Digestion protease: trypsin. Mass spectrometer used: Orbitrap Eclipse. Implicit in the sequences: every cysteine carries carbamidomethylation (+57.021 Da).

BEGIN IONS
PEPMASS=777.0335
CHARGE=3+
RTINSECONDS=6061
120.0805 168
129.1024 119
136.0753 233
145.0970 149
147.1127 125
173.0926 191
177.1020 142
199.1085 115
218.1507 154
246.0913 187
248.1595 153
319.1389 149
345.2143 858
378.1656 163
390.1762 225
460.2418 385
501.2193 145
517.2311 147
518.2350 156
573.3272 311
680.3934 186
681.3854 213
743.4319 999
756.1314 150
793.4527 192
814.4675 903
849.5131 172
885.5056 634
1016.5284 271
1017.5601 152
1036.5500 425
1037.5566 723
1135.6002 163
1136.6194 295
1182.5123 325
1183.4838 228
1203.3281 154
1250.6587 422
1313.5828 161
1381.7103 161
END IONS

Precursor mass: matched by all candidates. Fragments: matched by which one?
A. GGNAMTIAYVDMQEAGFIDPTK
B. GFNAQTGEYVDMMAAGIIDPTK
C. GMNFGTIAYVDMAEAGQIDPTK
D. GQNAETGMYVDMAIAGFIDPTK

Result: B, GFNAQTGEYVDMMAAGIIDPTK. The matched b and y ions number 5 for A, 13 for B, 5 for C and 5 for D.

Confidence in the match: very high, 99%
Peak labels: 120.0805 [imm F] | 129.1024 [y1-H2O] | 136.0753 [imm Y] | 147.1127 [y1] | 177.1020 [a2] | 199.1085 [int PT] | 248.1595 [y2] | 319.1389 [b3] | 345.2143 [y3] | 378.1656 [int YVD] | 390.1762 [b4] | 460.2418 [y4] | 518.2350 [b5] | 573.3272 [y5] | 743.4319 [y7] | 814.4675 [y8] | 885.5056 [y9] | 1016.5284 [y10] | 1182.5123 [b11]